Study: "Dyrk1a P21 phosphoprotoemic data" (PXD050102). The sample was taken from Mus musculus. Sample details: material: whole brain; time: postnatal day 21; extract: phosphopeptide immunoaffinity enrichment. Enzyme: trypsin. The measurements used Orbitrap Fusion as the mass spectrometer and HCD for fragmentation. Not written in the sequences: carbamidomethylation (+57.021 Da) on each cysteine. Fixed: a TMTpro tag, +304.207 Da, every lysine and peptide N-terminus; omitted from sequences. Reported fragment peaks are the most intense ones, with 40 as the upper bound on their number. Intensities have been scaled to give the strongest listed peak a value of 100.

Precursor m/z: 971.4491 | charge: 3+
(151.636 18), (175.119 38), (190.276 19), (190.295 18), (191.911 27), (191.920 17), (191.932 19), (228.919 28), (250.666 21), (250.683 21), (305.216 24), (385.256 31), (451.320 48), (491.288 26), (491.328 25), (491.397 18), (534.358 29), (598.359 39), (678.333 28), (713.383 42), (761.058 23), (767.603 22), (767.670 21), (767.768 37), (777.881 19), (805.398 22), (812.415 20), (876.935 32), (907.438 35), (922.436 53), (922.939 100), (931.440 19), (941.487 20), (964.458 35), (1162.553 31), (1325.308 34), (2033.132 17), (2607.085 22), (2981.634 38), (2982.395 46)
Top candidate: EENQT(ph)GPTTTPSDTQDLDM(ox)K (tentative, 60%) / EENQTGPTTT(ph)PSDTQDLDM(ox)K (doubtful, 15%) / EENQTGPTTTPS(ph)DTQDLDM(ox)K (doubtful, 5%)
The doubt is over which residue is modified.
Peak identities for the first candidate: 451.320 y1 | 713.383 y3 | 598.359 y2 | 534.358 y2-CH4SO | 678.333 y9-NH3++ | 305.216 whole tag | 805.398 b4 | 941.487 y5